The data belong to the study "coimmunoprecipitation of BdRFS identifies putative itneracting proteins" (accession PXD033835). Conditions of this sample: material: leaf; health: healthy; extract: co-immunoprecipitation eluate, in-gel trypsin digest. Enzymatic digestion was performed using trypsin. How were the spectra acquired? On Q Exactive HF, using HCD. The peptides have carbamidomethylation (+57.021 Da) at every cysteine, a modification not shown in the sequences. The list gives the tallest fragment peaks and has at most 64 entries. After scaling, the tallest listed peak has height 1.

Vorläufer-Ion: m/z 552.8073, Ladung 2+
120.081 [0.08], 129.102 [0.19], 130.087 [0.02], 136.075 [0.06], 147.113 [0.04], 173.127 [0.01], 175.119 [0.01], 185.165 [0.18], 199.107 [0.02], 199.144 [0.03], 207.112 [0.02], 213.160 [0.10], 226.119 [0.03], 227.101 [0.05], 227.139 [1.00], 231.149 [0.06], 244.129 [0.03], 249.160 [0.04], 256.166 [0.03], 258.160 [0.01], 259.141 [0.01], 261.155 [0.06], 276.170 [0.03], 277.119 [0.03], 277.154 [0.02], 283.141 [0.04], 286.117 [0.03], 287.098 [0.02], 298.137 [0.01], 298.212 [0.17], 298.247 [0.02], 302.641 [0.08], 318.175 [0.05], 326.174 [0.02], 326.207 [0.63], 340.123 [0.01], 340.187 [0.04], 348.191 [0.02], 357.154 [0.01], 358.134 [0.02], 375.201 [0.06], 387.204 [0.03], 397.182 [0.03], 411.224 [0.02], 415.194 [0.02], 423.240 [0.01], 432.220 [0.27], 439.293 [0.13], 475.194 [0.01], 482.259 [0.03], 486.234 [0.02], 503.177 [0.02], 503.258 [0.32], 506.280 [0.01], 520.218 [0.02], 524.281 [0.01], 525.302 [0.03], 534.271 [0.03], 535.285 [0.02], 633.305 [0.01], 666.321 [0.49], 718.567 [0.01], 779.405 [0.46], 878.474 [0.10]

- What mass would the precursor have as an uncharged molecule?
  (m/z − 1.00728) × 2 = 1103.600 Da.

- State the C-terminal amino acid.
  Lysine, symbol K.

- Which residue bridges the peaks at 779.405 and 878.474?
  The residue matching the gap of 99.069 is valine (V), residue mass 99.068.

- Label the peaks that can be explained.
  147.11 y1, 261.16 y2, 318.18 y3, 375.20 y4, 432.22 y5, 503.26 y6, 666.32 y7, 779.41 y8, 878.47 y9, 227.14 b2, 326.21 b3, 439.29 b4, 129.10 y1-H2O, 130.09 y1-NH3, 244.13 y2-NH3, 415.19 y5-NH3, 486.23 y6-NH3, 199.14 a2, 298.21 a3, 185.17 internal LV-CO, 213.16 internal LV, 249.16 internal LY-CO, 277.15 internal LY, 286.12 internal GGGN, 348.19 internal LYA, 136.08 imm Y

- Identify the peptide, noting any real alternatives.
  (ac)-ALVLYAGGGNK
Probability: 0.99

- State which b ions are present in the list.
  b2, b3 and b4.

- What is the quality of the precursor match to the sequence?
  theoretical_mz=552.8060; error=+2.3 ppm.

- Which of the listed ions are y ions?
  y1, y2, y3, y4, y5, y6, y7, y8 and y9.

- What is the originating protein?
  Uncharacterized protein (LOC100841544, I1HYT2), residues 2 to 12.